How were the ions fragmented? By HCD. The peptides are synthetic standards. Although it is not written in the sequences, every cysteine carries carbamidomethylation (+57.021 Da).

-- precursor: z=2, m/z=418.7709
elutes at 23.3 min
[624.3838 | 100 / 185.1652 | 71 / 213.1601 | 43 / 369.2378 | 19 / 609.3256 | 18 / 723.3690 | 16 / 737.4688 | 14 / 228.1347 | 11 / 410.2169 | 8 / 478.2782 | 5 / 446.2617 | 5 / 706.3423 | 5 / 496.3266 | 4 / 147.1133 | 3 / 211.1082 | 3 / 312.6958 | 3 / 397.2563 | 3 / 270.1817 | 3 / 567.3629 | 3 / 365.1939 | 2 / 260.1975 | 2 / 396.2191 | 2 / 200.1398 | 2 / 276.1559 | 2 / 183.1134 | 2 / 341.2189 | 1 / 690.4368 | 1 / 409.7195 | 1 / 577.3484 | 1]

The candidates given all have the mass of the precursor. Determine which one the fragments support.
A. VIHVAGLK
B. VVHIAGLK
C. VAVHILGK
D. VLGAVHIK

Candidate D.

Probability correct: 99%
Ions assigned: 147.1133 -> y1 | 185.1652 -> a2 | 213.1601 -> b2 | 228.1347 -> int GAV | 260.1975 -> y2 | 270.1817 -> b3 | 312.6958 -> y6^2+ | 341.2189 -> b4 | 365.1939 -> int GAVH | 369.2378 -> y7^2+ | 397.2563 -> y3 | 496.3266 -> y4 | 567.3629 -> y5 | 577.3484 -> b6 | 624.3838 -> y6 | 690.4368 -> b7 | 737.4688 -> y7